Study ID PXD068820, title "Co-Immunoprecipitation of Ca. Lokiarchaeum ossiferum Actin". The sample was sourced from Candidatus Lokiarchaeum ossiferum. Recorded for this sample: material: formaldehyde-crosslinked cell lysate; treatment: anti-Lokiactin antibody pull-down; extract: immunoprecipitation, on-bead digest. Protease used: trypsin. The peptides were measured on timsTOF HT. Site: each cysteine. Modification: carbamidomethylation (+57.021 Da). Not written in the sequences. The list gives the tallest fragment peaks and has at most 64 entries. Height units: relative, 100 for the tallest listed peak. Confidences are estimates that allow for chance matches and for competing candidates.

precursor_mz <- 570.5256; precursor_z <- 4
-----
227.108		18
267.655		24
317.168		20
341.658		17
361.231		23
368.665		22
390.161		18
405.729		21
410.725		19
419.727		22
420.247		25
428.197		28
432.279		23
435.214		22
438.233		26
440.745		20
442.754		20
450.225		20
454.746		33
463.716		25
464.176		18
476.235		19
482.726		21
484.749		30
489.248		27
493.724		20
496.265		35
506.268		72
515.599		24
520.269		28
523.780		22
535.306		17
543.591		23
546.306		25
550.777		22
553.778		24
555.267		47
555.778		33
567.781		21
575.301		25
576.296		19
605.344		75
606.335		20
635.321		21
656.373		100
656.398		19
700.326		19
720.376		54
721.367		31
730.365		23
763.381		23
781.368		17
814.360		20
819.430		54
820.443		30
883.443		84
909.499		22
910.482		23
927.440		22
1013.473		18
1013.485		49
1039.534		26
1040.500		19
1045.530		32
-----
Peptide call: HTKDELIAMMPEYDAM(+15.99)IVR
How sure: 90%
PTMs: oxidation on M16
Formula: C98H159N25O31S3
Precursor error: -2.8 ppm
Backbone bonds with an ion: 7 of 18
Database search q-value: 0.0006
Order not fixed by the main ion series: H1-A8, P11-E12, M16-R19
Assigned peaks: 267.655 [y(4)++] | 454.746 [b(8)++] | 520.269 [b(9)++] | 555.267 [y(9)++] | 605.344 [y(5)+] | 656.373 [y(6)-CH4SO+] | 720.376 [y(6)+] | 819.430 [b(7)-H2O+] | 883.443 [y(7)+] | 1039.534 [b(9)+] | 1045.530 [y(9)-CH4SO+]